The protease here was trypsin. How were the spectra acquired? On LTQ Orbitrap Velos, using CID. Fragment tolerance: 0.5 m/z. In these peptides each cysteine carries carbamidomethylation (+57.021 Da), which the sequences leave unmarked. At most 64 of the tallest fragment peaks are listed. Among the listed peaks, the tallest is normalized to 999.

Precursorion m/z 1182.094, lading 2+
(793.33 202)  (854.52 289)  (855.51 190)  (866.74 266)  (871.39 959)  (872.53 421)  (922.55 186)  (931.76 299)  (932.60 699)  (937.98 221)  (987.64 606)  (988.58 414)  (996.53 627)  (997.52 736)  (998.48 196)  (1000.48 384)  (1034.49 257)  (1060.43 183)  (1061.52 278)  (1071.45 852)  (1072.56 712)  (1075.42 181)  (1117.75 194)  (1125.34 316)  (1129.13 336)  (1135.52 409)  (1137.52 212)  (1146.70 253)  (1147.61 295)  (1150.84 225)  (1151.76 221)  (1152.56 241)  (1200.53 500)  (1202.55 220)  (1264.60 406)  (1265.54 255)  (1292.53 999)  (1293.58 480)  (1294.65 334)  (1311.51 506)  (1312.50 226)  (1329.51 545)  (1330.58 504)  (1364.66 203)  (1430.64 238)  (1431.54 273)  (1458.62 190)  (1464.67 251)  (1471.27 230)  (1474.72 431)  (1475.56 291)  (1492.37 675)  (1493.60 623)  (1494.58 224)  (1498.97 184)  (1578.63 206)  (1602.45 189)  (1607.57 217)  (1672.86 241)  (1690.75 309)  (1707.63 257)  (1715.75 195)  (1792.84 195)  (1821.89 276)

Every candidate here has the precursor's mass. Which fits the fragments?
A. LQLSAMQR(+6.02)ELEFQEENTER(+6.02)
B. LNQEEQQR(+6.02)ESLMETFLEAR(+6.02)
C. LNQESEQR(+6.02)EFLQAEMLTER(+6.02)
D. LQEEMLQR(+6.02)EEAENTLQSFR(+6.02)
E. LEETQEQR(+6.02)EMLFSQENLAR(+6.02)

Answer: D
How many b and y ions match? 3 for A, 5 for B, 3 for C, 15 for D and 3 for E.

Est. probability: 0.99
Assigned peaks: 871.39 = y7; 1000.48 = y8; 1071.45 = y9; 1200.53 = y10; 1329.51 = y11; 932.60 = y15^2; 1061.52 = y17^2; 1125.34 = y18^2; 1034.49 = b8; 1292.53 = b10; 1707.63 = b14; 1715.75 = y14-NH3; 1464.67 = a12; 1578.63 = a13; 1792.84 = a15; 872.53 = y7 isotope; 1072.56 = y9 isotope; 1293.58 = b10 isotope; 1330.58 = y11 isotope